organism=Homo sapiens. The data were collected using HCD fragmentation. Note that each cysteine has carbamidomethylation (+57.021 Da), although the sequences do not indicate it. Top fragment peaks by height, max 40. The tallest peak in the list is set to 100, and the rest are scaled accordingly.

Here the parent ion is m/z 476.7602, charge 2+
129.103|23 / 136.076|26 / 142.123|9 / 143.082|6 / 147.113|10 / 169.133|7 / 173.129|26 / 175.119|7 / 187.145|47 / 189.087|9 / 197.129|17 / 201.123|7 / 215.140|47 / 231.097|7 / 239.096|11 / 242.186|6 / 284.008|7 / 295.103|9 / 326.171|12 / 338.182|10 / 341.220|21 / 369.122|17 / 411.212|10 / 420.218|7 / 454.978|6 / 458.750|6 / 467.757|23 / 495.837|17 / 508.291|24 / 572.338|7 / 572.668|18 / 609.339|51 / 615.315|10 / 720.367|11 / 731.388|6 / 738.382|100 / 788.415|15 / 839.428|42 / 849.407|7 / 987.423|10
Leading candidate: LTETGLYR - 0.99
Mods: none
Matched intensity: 62%
Source protein: Rac GTPase-activating protein 1 (RACGAP1, Q9H0H5)
Protein's organism: Homo sapiens
Neutral mass: 951.506 Da
Order taken from the database: G5-L6
Assigned peaks: immonium Y at 136.076, y1 at 175.119, a2 at 187.145, b2-H2O at 197.129, b2 at 215.140, int. TE at 231.097, b3-H2O at 326.171, y2 at 338.182, y7-H2O++ at 411.212, y7++ at 420.218, parent-H2O++ at 467.757, y4 at 508.291, y5 at 609.339, y6-H2O at 720.367, y6 at 738.382, y7 at 839.428